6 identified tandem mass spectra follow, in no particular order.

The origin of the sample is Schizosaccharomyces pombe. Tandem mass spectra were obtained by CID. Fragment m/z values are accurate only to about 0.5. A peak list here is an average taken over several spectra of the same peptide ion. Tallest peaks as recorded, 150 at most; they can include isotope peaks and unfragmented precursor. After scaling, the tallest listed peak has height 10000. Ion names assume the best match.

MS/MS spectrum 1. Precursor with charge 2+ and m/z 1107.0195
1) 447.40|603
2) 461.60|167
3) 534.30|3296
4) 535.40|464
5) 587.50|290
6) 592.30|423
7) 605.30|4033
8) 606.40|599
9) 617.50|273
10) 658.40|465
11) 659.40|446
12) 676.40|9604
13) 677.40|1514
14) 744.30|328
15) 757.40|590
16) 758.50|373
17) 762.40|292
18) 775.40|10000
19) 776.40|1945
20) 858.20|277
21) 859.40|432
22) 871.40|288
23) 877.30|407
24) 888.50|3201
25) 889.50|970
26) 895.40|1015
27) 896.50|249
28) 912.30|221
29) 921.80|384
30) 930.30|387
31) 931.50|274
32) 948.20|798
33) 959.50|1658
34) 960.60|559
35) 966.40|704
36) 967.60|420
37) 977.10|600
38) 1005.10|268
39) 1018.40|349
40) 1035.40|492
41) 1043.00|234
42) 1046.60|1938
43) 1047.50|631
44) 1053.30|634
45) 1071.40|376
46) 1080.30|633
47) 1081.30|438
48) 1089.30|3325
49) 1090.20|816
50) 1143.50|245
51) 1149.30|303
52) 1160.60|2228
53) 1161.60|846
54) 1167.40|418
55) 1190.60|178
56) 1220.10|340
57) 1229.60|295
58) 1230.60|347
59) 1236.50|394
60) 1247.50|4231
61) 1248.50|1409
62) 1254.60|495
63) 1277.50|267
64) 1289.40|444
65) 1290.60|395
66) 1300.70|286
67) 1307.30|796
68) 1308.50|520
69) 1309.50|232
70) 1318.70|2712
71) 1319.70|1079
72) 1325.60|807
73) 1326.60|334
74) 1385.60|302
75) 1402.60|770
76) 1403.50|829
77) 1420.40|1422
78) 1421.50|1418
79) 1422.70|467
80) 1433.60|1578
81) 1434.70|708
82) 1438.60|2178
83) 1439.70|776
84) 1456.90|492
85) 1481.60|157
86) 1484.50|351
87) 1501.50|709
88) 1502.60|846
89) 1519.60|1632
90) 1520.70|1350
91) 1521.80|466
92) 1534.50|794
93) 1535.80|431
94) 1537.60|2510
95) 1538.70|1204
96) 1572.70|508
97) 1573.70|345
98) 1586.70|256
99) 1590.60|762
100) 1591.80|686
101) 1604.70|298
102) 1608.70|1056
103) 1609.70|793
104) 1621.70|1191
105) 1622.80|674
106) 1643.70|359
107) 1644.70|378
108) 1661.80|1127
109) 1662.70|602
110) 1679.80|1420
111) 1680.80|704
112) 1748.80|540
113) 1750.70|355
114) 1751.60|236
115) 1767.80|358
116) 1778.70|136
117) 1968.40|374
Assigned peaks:
534.30 y(5)
535.40 y(5) isotope
592.30 b(5)
605.30 y(6)
606.40 y(6) isotope
658.40 y(7)-H2O
676.40 y(7)
677.40 y(7) isotope
757.40 y(8)-H2O
758.50 y(8)-H2O isotope
762.40 b(7)-H2O
775.40 y(8)
776.40 y(8) isotope
871.40 y(9)-NH3
877.30 b(8)-H2O
888.50 y(9)
889.50 y(9) isotope
895.40 b(8)
896.50 b(8) isotope
959.50 y(10)
960.60 y(10) isotope
966.40 b(9)
967.60 b(9) isotope
1035.40 b(10)-H2O
1046.60 y(11)
1047.50 y(11) isotope
1143.50 y(12)-NH3
1160.60 y(12)
1161.60 y(12) isotope
1167.40 b(11)
1229.60 y(13)-H2O
1230.60 y(13)-NH3
1236.50 b(12)-H2O
1247.50 y(13)
1248.50 y(13) isotope
1254.60 b(12)
1300.70 y(14)-H2O
1318.70 y(14)
1319.70 y(14) isotope
1325.60 b(13)
1326.60 b(13) isotope
1433.60 y(15)
1434.70 y(15) isotope
1438.60 b(14)
1439.70 b(14) isotope
1519.60 b(15)-H2O
1537.60 b(15)
1538.70 b(15) isotope
1604.70 y(17)-NH3
1608.70 b(16)
1609.70 b(16) isotope
1621.70 y(17)
1622.80 y(17) isotope
1661.80 b(17)-H2O
1679.80 b(17)
1680.80 b(17) isotope
1748.80 b(18)-H2O
Match: LFSDESTDASNSAIVAASNSAR
Confidence: 99%
Not ruled out: none found
Mods: none
Bond coverage: 12 of 21

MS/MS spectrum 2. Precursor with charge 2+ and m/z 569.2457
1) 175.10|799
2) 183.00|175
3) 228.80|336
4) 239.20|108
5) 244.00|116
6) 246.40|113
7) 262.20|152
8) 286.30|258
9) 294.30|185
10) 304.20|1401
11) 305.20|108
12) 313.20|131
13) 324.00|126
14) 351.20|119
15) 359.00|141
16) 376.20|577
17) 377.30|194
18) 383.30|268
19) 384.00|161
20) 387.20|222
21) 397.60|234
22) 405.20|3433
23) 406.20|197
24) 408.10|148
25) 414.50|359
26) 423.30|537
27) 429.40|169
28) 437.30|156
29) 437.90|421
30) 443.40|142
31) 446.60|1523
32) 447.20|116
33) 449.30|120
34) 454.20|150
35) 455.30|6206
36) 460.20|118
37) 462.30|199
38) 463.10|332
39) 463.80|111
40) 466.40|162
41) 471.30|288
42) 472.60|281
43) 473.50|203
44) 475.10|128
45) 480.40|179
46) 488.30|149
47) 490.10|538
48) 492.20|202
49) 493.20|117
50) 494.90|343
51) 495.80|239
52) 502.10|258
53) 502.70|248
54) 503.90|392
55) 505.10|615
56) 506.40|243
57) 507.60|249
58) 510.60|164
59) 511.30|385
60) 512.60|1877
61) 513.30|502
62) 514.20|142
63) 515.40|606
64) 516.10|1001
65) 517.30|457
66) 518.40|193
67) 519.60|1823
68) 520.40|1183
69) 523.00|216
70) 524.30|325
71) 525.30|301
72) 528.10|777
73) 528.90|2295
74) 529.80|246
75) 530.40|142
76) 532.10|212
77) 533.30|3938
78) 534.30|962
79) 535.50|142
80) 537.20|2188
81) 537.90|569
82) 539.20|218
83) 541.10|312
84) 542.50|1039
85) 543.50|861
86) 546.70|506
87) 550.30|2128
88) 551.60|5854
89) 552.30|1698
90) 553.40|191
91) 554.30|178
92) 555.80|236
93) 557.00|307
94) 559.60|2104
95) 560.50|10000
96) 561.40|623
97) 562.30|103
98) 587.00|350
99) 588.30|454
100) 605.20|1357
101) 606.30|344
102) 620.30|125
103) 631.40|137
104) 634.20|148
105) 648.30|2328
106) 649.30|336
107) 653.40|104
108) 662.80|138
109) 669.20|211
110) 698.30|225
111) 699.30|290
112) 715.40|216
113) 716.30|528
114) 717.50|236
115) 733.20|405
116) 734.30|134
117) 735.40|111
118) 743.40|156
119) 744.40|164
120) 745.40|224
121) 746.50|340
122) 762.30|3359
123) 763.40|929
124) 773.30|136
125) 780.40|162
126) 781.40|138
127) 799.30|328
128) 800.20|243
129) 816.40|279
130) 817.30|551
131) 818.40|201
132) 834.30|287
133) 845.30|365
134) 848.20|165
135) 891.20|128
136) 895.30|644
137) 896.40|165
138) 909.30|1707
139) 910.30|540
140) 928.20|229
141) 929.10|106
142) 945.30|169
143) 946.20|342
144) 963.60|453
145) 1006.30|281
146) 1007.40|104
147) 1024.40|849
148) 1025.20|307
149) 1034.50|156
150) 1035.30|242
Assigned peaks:
175.10 y(1)
304.20 y(2)
376.20 b(3)
377.30 b(3) isotope
387.20 y(3)-H2O
405.20 y(3)
406.20 y(3) isotope
455.30 y(7) 2+
490.10 b(4)
512.60 y(8) 2+
533.30 y(4)
534.30 y(4) isotope
560.50 parent-H2O 2+
605.20 b(5)
606.30 b(5) isotope
648.30 y(5)
649.30 y(5) isotope
716.30 b(6)-NH3
733.20 b(6)
734.30 b(6) isotope
762.30 y(6)
763.40 y(6) isotope
816.40 b(7)-H2O
817.30 b(7)-NH3
818.40 b(7)-NH3 isotope
834.30 b(7)
909.30 y(7)
910.30 y(7) isotope
1024.40 y(8)
Match: LDM[+15.9949]NDQTER
Confidence: 99%
Not ruled out: none found
Mods: oxidation on M3
Bond coverage: 8 of 8

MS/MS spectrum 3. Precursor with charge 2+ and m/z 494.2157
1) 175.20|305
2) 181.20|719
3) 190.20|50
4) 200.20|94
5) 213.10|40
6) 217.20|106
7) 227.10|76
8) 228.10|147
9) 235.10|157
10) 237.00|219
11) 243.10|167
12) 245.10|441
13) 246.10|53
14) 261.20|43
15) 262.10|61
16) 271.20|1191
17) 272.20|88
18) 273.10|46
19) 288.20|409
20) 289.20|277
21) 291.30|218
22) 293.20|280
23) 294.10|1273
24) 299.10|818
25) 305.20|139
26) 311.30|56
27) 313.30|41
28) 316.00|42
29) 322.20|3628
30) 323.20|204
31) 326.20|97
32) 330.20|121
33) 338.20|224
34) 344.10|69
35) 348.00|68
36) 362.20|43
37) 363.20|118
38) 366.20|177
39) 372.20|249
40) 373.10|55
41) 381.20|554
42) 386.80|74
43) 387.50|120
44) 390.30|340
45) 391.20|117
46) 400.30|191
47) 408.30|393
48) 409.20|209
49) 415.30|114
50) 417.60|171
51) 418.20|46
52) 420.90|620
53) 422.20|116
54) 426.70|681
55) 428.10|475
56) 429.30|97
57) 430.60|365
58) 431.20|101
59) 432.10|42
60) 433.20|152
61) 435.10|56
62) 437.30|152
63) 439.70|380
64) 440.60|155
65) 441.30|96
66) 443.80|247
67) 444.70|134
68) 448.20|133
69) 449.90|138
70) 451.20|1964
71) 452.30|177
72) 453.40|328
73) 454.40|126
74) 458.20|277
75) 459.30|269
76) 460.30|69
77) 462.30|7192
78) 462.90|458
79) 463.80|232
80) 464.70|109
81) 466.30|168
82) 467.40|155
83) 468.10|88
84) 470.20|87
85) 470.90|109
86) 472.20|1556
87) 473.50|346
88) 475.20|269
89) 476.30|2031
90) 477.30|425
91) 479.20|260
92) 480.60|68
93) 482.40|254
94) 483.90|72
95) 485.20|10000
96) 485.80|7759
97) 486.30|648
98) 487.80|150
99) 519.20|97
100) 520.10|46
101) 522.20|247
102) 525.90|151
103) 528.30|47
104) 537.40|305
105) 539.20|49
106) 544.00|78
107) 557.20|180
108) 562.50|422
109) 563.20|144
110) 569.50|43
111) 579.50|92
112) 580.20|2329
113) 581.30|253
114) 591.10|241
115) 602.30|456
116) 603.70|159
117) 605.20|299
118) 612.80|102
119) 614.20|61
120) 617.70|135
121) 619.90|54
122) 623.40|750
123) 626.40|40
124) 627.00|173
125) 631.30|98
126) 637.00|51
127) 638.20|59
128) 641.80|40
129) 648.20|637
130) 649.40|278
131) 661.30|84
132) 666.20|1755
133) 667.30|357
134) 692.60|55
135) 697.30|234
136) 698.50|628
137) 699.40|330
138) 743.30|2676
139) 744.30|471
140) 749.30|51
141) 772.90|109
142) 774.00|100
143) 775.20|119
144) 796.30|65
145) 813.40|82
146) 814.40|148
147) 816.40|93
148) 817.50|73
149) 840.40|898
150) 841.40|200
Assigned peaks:
175.20 y(1)
245.10 b(2)
322.20 y(2)
451.20 y(3)
452.30 y(3) isotope
485.20 parent-H2O 2+
580.20 y(4)
581.30 y(4) isotope
648.20 b(5)-H2O
666.20 b(5)
667.30 b(5) isotope
743.30 y(5)
744.30 y(5) isotope
840.40 y(6)
841.40 y(6) isotope
Match: M[+15.9949]PYEEFR
Confidence: 99%
Not ruled out: none found
Mods: oxidation on M1
Bond coverage: 6 of 6

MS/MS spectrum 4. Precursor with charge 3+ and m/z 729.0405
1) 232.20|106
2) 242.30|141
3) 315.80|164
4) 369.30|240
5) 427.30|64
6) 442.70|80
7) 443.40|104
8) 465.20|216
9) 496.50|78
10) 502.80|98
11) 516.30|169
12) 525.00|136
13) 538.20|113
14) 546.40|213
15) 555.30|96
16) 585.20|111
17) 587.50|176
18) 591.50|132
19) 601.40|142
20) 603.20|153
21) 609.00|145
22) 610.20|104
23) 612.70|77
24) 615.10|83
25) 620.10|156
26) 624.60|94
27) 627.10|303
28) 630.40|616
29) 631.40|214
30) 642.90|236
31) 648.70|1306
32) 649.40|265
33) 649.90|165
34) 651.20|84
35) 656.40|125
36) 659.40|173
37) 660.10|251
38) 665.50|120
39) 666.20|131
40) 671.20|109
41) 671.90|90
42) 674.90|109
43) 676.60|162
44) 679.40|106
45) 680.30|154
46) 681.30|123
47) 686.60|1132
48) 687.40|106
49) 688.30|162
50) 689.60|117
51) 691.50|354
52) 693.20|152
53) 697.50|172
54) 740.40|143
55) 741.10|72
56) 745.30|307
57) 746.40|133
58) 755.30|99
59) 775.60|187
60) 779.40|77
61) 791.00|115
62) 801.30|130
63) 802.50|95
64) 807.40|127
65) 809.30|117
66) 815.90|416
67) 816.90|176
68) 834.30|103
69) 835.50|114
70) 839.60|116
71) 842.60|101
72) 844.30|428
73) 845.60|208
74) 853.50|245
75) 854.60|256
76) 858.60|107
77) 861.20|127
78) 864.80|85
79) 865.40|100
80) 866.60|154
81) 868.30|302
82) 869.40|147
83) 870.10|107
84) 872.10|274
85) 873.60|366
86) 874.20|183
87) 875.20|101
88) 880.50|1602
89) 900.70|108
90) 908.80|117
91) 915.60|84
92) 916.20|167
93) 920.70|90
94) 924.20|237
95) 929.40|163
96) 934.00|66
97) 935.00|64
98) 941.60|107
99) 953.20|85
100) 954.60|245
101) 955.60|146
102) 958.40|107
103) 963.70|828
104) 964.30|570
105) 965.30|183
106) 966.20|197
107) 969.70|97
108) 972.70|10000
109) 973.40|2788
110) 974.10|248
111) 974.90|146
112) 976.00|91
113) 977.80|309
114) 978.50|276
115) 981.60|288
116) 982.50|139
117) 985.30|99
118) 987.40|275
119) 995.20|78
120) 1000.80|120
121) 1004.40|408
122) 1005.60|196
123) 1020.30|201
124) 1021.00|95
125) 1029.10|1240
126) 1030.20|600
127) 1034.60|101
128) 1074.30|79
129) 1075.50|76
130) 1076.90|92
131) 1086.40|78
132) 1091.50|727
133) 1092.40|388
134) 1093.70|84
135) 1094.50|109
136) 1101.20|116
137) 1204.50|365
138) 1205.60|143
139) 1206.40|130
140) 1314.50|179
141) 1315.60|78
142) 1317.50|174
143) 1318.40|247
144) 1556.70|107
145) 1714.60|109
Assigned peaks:
369.30 y(3)
546.40 y(9) 2+
630.40 y(5)
631.40 y(5) isotope
648.70 y(17) 3+
686.60 y(18) 3+
745.30 y(6)
746.40 y(6) isotope
815.90 y(14) 2+
844.30 y(7)
868.30 b(8)
869.40 b(8) isotope
873.60 y(15) 2+
924.20 y(16) 2+
963.70 y(17)-H2O 2+ or b(9)-H2O
972.70 y(17) 2+
977.80 b(17) 2+
981.60 b(9)
982.50 b(9) isotope
987.40 y(8)-NH3
1004.40 y(8)
1005.60 y(8) isotope
1029.10 y(18) 2+
1091.50 y(9)
1092.40 y(9) isotope
1204.50 y(10)
1205.60 y(10) isotope
Match: KIPTDEAIILSC[+57.0215]VDNFHGR
Confidence: 99%
Not ruled out: none found
Mods: carbamidomethylation on C12
Bond coverage: 14 of 18

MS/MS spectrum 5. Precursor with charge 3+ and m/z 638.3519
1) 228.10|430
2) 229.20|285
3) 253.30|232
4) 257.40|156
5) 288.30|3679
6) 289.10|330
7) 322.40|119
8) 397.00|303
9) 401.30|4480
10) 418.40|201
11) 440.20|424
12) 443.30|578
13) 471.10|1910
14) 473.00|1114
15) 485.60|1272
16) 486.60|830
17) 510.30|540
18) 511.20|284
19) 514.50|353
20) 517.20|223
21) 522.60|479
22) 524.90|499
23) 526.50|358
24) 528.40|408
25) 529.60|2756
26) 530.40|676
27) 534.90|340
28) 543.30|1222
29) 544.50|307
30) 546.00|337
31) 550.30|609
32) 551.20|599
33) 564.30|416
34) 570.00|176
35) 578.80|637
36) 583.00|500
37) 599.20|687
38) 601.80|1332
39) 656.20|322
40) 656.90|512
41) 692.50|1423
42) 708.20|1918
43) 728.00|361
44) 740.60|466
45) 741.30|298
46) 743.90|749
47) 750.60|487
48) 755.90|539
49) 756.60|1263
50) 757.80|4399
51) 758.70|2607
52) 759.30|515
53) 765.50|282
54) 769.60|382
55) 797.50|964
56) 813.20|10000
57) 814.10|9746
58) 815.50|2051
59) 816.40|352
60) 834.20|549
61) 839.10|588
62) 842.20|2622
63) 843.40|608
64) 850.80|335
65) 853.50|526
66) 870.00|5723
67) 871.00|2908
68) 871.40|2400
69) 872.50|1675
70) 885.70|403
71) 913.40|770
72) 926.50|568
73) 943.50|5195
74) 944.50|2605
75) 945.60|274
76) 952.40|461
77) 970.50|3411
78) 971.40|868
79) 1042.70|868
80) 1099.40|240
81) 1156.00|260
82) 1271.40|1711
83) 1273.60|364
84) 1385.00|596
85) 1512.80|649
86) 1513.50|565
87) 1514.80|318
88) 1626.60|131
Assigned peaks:
288.30 y(2)
401.30 y(3)
485.60 b(9) 2+
529.60 y(4)
530.40 y(4) isotope
550.30 b(10) 2+
728.00 y(13) 2+
797.50 y(7)-NH3
813.20 b(15) 2+
842.20 y(15) 2+
853.50 b(8)-H2O
870.00 b(16) 2+
871.40 b(8)
872.50 b(8) isotope
943.50 y(8)
944.50 y(8) isotope
970.50 b(9)
971.40 b(9) isotope
1042.70 y(9)
1271.40 b(12)
1512.80 b(14)
Match: MVLDGIELVEGDLQIIR
Confidence: 99%
Not ruled out: none found
Mods: none
Bond coverage: 10 of 16

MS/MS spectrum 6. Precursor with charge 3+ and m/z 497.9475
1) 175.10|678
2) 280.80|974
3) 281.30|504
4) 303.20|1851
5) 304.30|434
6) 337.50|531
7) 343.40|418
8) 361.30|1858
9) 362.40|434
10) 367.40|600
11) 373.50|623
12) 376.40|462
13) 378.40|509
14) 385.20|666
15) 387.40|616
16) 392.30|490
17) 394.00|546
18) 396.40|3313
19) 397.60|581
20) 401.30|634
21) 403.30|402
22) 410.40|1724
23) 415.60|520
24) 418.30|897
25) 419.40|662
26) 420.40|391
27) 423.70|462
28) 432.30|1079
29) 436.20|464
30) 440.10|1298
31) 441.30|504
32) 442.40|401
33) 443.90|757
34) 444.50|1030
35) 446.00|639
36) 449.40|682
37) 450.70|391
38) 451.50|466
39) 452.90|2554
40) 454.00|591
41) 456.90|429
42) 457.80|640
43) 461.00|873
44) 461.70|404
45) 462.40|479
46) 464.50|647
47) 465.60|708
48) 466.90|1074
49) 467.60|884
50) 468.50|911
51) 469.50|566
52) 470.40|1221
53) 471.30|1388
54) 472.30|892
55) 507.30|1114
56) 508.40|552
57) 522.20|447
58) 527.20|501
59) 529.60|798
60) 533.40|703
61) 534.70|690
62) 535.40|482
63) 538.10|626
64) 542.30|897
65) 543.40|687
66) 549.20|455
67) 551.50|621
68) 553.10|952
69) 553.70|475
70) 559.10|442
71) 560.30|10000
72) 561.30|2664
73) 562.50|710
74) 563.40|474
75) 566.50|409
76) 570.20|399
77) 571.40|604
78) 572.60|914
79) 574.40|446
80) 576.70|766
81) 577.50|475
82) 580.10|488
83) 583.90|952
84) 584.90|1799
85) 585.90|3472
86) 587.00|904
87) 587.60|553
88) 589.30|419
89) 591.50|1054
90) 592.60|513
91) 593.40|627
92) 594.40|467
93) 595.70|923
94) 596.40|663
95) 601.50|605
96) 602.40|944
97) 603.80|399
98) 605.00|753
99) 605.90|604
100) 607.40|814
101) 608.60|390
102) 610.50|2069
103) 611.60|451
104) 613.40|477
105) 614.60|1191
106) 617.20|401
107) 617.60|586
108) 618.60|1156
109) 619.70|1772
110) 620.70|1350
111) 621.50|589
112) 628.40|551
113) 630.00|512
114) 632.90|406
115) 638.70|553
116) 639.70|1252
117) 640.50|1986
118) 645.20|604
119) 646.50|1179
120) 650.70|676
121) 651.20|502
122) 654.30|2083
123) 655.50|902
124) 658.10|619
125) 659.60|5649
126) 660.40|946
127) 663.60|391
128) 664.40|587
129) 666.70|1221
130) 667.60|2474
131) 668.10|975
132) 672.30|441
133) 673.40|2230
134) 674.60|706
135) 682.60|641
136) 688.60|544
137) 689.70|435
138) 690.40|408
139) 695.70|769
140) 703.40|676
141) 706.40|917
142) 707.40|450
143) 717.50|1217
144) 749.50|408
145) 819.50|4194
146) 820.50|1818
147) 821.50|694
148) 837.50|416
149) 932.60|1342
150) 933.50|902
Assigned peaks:
175.10 b(2)
280.80 y(5) 2+
303.20 y(2)
410.40 b(7) 2+
418.30 y(3)
466.90 b(8) 2+
471.30 y(4)-H2O
542.30 y(5)-H2O
560.30 y(5)
561.30 y(5) isotope
585.90 y(10) 2+
659.60 y(11) 2+
673.40 y(6) or b(12) 2+
706.40 b(6)
707.40 b(6) isotope
819.50 b(7)
820.50 b(7) isotope
932.60 b(8)
933.50 b(8) isotope
Match: SSFLRDLIAADRK
Confidence: 99%
Not ruled out: none found
Mods: none
Bond coverage: 7 of 12